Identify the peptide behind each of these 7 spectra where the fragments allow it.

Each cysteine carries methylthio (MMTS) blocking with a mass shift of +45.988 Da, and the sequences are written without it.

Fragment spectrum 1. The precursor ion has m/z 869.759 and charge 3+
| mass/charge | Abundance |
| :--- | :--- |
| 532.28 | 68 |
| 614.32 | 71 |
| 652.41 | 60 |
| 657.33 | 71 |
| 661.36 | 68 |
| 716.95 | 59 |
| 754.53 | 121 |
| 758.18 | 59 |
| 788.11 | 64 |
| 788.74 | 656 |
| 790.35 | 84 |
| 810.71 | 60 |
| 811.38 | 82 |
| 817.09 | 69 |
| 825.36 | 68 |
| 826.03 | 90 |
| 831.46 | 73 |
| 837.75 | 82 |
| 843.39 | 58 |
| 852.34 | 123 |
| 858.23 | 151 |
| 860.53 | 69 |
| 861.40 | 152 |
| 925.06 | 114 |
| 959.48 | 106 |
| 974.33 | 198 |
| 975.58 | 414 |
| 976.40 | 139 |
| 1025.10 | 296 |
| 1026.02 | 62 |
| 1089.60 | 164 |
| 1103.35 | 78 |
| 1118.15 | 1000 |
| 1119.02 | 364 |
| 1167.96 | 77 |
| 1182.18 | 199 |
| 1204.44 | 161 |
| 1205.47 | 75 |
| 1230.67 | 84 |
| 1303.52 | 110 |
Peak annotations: 532.28 = y4 | 661.36 = y5 +E | 790.35 = y6 +E | 861.40 = y7 +A | 1103.35 = y9 +EI | 1204.44 = y10 +T | 716.95 = y12^2 +EV | 925.06 = y16^2 | 975.58 = y17^2 +T | 1025.10 = y18^2 +V | 1089.60 = y19^2 +E | 1118.15 = y20^2 +G | 1182.18 = y21^2 +K | 788.74 = y21^3 | 831.46 = y22^3 +E | 657.33 = b6 | 758.18 = b7 +T | 1230.67 = b22^2 | 843.39 = y7-H2O | 974.33 = y8 or b9 | 1303.52 = y11 or b12 | 1205.47 = y10 isotope
Best match: NEKGEVTSETVEVTEIAEEKQEK picked at isotope +1
Confidence: almost certain
Close rivals: -

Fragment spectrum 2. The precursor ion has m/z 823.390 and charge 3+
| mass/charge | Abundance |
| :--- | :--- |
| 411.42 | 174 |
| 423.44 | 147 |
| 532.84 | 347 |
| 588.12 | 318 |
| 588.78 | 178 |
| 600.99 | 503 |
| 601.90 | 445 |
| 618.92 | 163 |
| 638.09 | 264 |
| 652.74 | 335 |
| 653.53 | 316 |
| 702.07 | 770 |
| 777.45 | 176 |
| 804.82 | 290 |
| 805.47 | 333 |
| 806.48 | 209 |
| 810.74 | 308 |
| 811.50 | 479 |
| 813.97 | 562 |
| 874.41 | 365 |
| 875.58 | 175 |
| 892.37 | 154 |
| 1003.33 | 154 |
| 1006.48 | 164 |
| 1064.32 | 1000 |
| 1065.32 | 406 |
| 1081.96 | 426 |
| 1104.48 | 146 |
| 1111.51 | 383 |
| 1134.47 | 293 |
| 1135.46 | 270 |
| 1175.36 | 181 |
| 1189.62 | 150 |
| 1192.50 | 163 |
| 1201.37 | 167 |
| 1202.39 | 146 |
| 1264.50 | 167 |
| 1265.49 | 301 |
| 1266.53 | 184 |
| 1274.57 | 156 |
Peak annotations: 1064.32 = y9 | 532.84 = y9^2 | 1192.50 = y10 +Q | 1104.48 = b9 | 588.78 = b10^2 +A | 1274.57 = b11 +V | 638.09 = b11^2 | 702.07 = b12^2 +Q | 777.45 = y6-H2O | 1175.36 = b10 or y10-NH3 | 1065.32 = y9 isotope
Best match: FPVTYHVEMAVQPDGDWFTAR picked at isotope +2
Confidence: highly likely
Close rivals: -

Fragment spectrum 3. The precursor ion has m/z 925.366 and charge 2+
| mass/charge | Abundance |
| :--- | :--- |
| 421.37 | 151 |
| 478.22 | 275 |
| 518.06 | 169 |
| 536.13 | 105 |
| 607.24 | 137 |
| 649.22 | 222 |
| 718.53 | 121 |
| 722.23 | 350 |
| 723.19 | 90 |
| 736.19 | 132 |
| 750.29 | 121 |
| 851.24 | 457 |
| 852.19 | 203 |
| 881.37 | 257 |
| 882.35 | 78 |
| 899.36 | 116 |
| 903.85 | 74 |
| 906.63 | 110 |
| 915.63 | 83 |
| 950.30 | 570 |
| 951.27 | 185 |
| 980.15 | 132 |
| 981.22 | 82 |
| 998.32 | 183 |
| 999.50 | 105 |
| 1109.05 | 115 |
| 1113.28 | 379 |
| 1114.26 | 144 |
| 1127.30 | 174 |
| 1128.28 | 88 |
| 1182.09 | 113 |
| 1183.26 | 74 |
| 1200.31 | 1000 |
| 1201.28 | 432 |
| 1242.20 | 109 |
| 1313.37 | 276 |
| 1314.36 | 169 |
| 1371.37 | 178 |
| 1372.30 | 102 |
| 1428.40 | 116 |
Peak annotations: 478.22 = y4 | 607.24 = y5 +E | 722.23 = y6 +D | 851.24 = y7 +E | 950.30 = y8 +V | 1113.28 = y9 +Y | 1200.31 = y10 +S | 1313.37 = y11 +I | 536.13 = b5 | 649.22 = b6 +I | 736.19 = b7 +S | 899.36 = b8 +Y | 998.32 = b9 +V | 1127.30 = b10 +E | 1242.20 = b11 +D | 1371.37 = b12 +E | 1428.40 = b13 +G | 518.06 = b5-H2O | 881.37 = b8-H2O | 915.63 = p-H2O^2 | 723.19 = y6 isotope | 852.19 = y7 isotope | 882.35 = b8-H2O isotope | 951.27 = y8 isotope | 999.50 = b9 isotope | 1114.26 = y9 isotope | 1128.28 = b10 isotope | 1201.28 = y10 isotope | 1314.36 = y11 isotope | 1372.30 = b12 isotope
Best match: DCASLISYVEDEGPCR picked at isotope +1
Confidence: almost certain
Close rivals: -

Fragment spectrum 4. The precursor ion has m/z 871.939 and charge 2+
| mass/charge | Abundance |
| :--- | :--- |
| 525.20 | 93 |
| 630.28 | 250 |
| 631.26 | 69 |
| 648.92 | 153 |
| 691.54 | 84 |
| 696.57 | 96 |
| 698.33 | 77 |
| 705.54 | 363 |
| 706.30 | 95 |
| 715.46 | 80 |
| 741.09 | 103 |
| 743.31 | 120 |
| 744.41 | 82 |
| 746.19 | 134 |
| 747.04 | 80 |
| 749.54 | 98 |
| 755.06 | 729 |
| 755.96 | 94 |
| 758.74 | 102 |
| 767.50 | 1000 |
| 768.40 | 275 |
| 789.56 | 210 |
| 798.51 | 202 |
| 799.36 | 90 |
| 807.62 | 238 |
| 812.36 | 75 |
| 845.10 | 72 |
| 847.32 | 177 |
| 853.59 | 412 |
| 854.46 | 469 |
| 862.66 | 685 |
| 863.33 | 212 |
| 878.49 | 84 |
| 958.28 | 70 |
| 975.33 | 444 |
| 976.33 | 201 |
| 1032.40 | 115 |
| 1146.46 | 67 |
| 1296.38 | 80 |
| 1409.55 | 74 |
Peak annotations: 1032.40 = y9 | 1146.46 = y10 +N | 847.32 = b8 | 975.33 = b9 +Q | 1296.38 = b12 +PSH | 648.92 = b12^2 | 1409.55 = b13 +L | 705.54 = b13^2 | 755.06 = b14^2 +V | 798.51 = b15^2 +S | 878.49 = y8-NH3 | 958.28 = b9-NH3 | 767.50 = y7 or y14^2 | 862.66 = p-H2O^2 | 976.33 = b9 isotope
Best match: AHSQATNHQPSHLVSK picked at isotope +1
Confidence: almost certain
Close rivals: -

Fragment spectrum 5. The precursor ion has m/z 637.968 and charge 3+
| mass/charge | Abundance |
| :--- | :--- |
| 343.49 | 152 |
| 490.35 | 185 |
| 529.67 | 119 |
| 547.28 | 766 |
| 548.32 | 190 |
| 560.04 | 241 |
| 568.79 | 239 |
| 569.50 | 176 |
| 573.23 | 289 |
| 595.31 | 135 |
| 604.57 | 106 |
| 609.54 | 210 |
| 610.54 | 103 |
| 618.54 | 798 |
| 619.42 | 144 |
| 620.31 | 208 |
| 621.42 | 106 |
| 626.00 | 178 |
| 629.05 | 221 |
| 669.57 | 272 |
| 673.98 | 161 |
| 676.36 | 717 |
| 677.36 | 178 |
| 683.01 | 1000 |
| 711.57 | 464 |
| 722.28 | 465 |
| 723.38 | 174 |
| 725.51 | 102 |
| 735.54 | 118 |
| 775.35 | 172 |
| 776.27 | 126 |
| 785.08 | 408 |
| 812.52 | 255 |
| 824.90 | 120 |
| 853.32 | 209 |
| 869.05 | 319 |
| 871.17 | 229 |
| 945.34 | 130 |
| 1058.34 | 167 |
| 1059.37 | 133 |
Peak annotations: 573.23 = y5 | 722.28 = y6 +C | 853.32 = y7 +M | 725.51 = y13^2 | 871.17 = y16^2 +FGS | 945.34 = b10 | 1058.34 = b11 +L | 529.67 = b11^2 | 595.31 = b12^2 +M | 812.52 = b16^2 | 869.05 = b17^2 +I | 723.38 = y6 isotope | 1059.37 = b11 isotope
Best match: VAFGSPAEGELMCGDIIR picked at isotope +1
Confidence: highly likely
Close rivals: -

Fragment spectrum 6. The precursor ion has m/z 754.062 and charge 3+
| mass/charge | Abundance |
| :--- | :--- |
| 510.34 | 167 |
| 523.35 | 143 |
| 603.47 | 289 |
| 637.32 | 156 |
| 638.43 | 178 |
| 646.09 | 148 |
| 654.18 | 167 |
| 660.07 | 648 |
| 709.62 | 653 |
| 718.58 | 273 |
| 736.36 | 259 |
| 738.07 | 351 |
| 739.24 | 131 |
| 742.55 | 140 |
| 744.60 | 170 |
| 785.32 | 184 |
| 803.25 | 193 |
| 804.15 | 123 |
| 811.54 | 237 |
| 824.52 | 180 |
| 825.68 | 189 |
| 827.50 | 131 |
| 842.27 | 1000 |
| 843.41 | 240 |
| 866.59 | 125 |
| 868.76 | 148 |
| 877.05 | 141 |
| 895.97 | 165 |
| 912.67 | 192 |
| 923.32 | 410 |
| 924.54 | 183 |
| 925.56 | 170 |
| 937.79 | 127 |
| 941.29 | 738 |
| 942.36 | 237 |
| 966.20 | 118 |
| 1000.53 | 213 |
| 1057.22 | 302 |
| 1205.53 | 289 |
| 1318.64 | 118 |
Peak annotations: 523.35 = y4 | 654.18 = y5 +M | 785.32 = y6 +M | 842.27 = y7 +G | 941.29 = y8 +V | 718.58 = y13^2 | 811.54 = y15^2 +GE | 510.34 = b5 | 638.43 = b6 +Q | 824.52 = b8 +GE | 1205.53 = b12 | 603.47 = b12^2 | 1318.64 = b13 +I | 660.07 = b13^2 | 709.62 = b14^2 +V | 738.07 = b15^2 +G | 1000.53 = b19^2 | 1057.22 = b20^2 +I | 923.32 = y8-H2O | 843.41 = y7 isotope | 942.36 = y8 isotope
Best match: VLVVVQGEPLNGIVGMMNCIK picked at isotope +1
Confidence: almost certain
Close rivals: -

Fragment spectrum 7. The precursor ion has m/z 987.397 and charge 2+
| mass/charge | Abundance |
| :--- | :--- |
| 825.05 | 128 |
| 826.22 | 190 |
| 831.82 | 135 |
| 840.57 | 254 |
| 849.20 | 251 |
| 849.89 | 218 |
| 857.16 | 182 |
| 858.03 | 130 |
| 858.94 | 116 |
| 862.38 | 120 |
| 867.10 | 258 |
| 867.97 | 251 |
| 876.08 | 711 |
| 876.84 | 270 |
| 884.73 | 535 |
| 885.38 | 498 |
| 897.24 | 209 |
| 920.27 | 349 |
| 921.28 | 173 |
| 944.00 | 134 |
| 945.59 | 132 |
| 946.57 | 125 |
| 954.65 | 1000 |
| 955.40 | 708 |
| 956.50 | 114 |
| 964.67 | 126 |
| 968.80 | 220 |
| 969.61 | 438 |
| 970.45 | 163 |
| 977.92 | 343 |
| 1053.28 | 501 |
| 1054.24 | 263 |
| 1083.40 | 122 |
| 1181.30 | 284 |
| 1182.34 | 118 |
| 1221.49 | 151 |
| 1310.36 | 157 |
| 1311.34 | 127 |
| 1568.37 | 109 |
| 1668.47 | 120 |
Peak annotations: 920.27 = y7 | 826.22 = b8 | 897.24 = b9 +A | 1053.28 = b11 +GV | 1181.30 = b12 +Q | 1310.36 = b13 +E | 1568.37 = b15 +EE | 884.73 = b17^2 +EA | 977.92 = p-H2O^2 | 921.28 = y7 isotope | 1054.24 = b11 isotope | 1182.34 = b12 isotope | 1311.34 = b13 isotope
Best match: SNDNGHSNAGVQEEEEAW picked at isotope +1
Confidence: more likely than not
Close rivals: SNDNGHSNAGVQ[+0.9840]EEEEAW, less likely; SNDN[+0.9840]GHSNAGVQEEEEAW, less likely

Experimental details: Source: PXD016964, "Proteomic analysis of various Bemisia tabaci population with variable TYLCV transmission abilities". The origin of the sample is Bemisia tabaci. Proteins were proteolysed with trypsin. The instrument in this experiment was LTQ Orbitrap Velos. Fragment tolerance: 0.5 m/z.